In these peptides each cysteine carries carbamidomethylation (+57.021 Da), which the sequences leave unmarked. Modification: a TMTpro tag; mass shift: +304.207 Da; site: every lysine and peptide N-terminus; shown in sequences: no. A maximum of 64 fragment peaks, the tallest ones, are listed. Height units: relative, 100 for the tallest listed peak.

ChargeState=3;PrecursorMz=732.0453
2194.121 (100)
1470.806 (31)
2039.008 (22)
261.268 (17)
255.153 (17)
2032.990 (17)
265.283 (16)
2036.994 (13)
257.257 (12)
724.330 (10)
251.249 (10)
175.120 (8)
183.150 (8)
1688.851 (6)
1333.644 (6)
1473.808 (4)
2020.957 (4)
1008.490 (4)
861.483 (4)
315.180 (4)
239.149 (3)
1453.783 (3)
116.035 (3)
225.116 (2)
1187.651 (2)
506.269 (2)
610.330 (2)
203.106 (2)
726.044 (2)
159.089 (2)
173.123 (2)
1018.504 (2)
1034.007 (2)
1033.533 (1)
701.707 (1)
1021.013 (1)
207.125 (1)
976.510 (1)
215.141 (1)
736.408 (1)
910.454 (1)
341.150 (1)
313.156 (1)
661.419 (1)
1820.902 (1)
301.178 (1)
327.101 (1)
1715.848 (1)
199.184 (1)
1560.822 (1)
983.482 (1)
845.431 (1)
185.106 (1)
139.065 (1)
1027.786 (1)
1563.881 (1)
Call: GCSDQRPIDILEMLSR
Match probability: 85%
PTMs: only the fixed ones
Molecular formula: C85[13C]7H157N25[15N]2O30S2
Calculated monoisotopic mass: 2193.1207 Da
Bonds covered: 7 of 15
Observed mass: 2193.114 Da
Peptide ends: one end was not made by the enzyme
Order not fixed by the main ion series: G1-D4, Q5-R6, P7-I8, I10-E12, L14-S15
Assignments: 175.120 = y1+ | 506.269 = y4+ | 861.483 = y7+ | 976.510 = y8+ | 1470.806 = y12+ | 724.330 = b4+ | 1008.490 = b6+ | 1333.644 = b9+ | 1688.851 = b12+ | 910.454 = b13++ | 1453.783 = y12-NH3+ | 726.044 = p-H2O+++ | 2194.121 = p+

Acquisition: Species: Cricetulus griseus. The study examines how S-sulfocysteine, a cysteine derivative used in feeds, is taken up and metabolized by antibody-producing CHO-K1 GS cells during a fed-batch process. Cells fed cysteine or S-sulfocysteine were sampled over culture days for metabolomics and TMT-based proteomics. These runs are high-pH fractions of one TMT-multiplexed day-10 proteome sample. The digesting enzyme was trypsin. Spectra from timsTOF Pro.